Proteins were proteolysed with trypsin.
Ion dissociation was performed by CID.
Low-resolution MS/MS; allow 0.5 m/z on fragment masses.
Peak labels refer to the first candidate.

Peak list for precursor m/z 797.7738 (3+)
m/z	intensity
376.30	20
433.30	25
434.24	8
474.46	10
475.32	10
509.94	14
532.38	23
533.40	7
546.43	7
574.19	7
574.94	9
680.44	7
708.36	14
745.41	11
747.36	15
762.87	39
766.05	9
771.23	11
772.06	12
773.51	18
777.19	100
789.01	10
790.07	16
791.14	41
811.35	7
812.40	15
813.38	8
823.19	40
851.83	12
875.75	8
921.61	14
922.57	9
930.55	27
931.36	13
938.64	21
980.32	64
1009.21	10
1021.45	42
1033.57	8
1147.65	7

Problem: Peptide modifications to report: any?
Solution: Yes, the peptide bears a TMT 6/10/11-plex tag on the N-terminus and a TMT 6/10/11-plex tag on K18.

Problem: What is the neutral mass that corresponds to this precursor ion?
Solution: Result 2390.300 Da; calc: (m/z − 1.00728) × 3.

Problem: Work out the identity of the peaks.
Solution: 376.30 y1 +K(+229.16), 433.30 y2 +G, 532.38 y3 +V, 747.36 y6 +GSA, 811.35 y14²⁺, 1033.57 b6, 773.51 b11²⁺, 823.19 b12²⁺ +V, 851.83 b13²⁺ +G, 930.55 b15²⁺ +SA, 980.32 b16²⁺ +V, 921.61 b15-H2O²⁺, 434.24 y2 iso1, 533.40 y3 iso1

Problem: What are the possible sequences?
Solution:
#1 (+229.16)-HYQLYVPESAQVGSAVGK(+229.16): confident

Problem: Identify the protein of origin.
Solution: Cadherin 18 (Cdh18, E9Q9Q6), residues 272 to 289.

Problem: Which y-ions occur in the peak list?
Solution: y1, y2, y3, y6 and y14.

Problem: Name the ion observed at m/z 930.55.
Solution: What appears at m/z 930.55 is b15²⁺, namely the first 15 residues (HYQLYVPESAQVGSA), charge 2+.

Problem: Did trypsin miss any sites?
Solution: Zero missed sites.